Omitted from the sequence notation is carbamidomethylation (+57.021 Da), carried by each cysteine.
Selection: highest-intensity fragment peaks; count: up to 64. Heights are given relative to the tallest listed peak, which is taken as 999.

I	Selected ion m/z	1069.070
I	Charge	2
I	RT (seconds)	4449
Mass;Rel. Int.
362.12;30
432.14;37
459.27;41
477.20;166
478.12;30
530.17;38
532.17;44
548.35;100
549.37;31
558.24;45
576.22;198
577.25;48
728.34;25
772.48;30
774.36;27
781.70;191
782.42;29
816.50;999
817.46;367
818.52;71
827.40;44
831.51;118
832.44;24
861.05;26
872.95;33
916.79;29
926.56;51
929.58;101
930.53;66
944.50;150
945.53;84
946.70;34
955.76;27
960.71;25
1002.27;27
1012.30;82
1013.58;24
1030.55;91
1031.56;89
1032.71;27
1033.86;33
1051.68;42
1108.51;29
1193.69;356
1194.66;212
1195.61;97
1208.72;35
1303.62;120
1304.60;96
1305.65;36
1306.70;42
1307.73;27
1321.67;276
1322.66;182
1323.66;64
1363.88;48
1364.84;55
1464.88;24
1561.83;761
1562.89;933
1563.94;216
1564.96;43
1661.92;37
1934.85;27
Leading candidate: FVDDVPTGIYTIPEISSVGK
Confidence: very high
Modified residues: none
Chemical formula: C98H153N21O32
Calculated monoisotopic mass: 2136.0991 Da
Bond coverage: 9 of 19
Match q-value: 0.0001
Annotation: 362.12 b(3); 477.20 b(4) or y(5); 548.35 a(5); 558.24 b(5)-H2O; 576.22 b(5); 577.25 b(5) iso1; 772.48 y(15)-H2O++; 774.36 b(7); 781.70 y(15)++; 816.50 y(8); 817.46 y(8) iso1; 926.56 b(9)-H2O; 929.58 y(9); 930.53 y(9) iso1; 944.50 b(9); 945.53 b(9) iso1; 1013.58 y(10)-NH3; 1030.55 y(10); 1193.69 y(11); 1194.66 y(11) iso1; 1208.72 b(11); 1303.62 b(12)-H2O; 1304.60 b(12)-H2O iso1; 1306.70 y(12); 1307.73 y(12) iso1; 1321.67 b(12); 1322.66 b(12) iso1; 1363.88 y(13); 1464.88 y(14); 1561.83 y(15)

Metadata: Sample details: organism: Azotobacter chroococcum; strain: NCIMB 8003; material: cells. Peptides were generated by digestion with trypsin. Instrument: Orbitrap Fusion, CID. Low-resolution MS/MS; allow 0.5 m/z on fragment masses.